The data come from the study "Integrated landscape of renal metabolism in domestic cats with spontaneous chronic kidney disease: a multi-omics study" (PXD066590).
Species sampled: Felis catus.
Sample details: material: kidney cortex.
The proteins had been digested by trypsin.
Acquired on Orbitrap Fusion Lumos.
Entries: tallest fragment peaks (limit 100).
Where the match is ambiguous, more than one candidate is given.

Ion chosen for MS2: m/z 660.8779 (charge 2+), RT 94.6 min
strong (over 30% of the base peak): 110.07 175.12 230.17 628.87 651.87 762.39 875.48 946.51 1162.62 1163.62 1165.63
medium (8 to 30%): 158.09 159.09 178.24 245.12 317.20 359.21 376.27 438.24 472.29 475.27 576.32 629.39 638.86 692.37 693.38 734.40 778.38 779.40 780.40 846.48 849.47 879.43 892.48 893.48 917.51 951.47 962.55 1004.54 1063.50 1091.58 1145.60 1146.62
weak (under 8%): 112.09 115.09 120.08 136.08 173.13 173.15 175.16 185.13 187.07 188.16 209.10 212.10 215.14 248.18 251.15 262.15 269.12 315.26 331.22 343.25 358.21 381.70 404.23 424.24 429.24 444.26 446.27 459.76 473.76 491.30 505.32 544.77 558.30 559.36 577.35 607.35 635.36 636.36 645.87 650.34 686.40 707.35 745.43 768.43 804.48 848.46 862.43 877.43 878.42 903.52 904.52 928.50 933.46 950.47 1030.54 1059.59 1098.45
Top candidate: [TMT6plex]-SSATWLALSR, 99%
Modifications: a TMT 6/10/11-plex tag on the N-terminus
Mass error: +0.9 ppm
Backbone bonds with an ion: 9 of 9
Source protein: Sodium/potassium-transporting ATPase subunit alpha (ATP1A1, A0ABI8A2Q4)
Matched peaks:
| m/z | ion |
|---|---|
| 112.09 | imm(R-NH3) |
| 158.09 | y1-NH3 |
| 159.09 | imm(W) |
| 175.12 | y1 |
| 230.17 | cleaved tag |
| 245.12 | y2-NH3 |
| 262.15 | y2 |
| 317.20 | b1 |
| 358.21 | y3-NH3 |
| 404.23 | b2 |
| 429.24 | y4-NH3 |
| 446.27 | y4 |
| 475.27 | b3 |
| 558.30 | b4-H2O |
| 559.36 | y5 |
| 576.32 | b4 |
| 651.87 | p-H2O^2+ |
| 734.40 | a5 |
| 745.43 | y6 |
| 762.39 | b5 |
| 846.48 | y7 |
| 875.48 | b6 |
| 917.51 | y8 |
| 928.50 | b7-H2O |
| 946.51 | b7 |
| 1004.54 | y9 |
| 1059.59 | b8 |
| 1146.62 | b9 |
Likely interfering peptide: [TMT6plex]-FTGDGATAHLETGGFIR/3 at m/z 660.34, with b5 707.35, b6 778.38, y7 779.40, b7 879.43, y8 892.48, b8 950.47